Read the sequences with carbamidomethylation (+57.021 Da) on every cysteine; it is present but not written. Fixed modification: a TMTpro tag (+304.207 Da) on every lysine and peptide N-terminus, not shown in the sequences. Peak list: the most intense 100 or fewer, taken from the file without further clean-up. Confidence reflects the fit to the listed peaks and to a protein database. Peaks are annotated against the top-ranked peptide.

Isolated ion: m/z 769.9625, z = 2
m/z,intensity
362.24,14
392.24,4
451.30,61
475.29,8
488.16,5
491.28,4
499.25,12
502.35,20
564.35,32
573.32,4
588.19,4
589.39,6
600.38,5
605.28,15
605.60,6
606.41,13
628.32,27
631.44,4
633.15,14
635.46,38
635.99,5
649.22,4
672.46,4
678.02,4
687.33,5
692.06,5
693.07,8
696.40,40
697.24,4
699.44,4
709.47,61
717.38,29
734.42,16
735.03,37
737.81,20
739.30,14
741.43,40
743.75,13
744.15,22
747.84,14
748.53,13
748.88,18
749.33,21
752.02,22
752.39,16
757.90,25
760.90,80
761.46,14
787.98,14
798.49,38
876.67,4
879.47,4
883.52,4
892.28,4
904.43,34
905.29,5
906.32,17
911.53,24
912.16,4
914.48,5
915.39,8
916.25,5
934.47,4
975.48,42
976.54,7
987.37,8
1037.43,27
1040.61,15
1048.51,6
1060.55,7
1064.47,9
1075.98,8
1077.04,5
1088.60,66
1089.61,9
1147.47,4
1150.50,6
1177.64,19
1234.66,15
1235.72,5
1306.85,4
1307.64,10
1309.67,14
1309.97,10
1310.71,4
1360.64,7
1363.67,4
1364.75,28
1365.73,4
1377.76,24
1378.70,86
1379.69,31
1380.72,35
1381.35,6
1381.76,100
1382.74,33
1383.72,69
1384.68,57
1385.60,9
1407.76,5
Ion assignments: [(451.30, "y1"), (564.35, "y2"), (635.46, "y3"), (798.49, "y4"), (911.53, "y5"), (1040.61, "y6"), (1177.64, "y7"), (589.39, "y7(2+)"), (362.24, "b1"), (499.25, "b2"), (628.32, "b3"), (741.43, "b4"), (904.43, "b5"), (975.48, "b6"), (1088.60, "b7"), (600.38, "a3"), (1060.55, "a7"), (760.90, "p-H2O(2+)"), (905.29, "b5+i"), (976.54, "b6+i"), (1089.61, "b7+i")]
ID: GHELYAIK
Confidence in the match: 0.99
Other possibilities: n/a
PTMs: only the fixed ones
Elemental formula: C59[13C]14H117N13[15N]4O18
Monoisotopic mass: 1537.9114 Da
Bonds covered: 7 of 7
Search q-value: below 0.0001
Species: Streptomyces formicae
Precursor neutral mass: 1537.910 Da
Stretches of unproven order: none

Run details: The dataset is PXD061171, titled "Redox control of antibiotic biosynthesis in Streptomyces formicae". The sample is from Streptomyces formicae. Sample details: material: whole-cell biomass; medium: SFM agar; time: 5 days growth. The proteins had been digested by trypsin. Acquisition details: instrument Orbitrap Eclipse, fragmentation CID. Expect fragment mass errors of up to 0.5 m/z.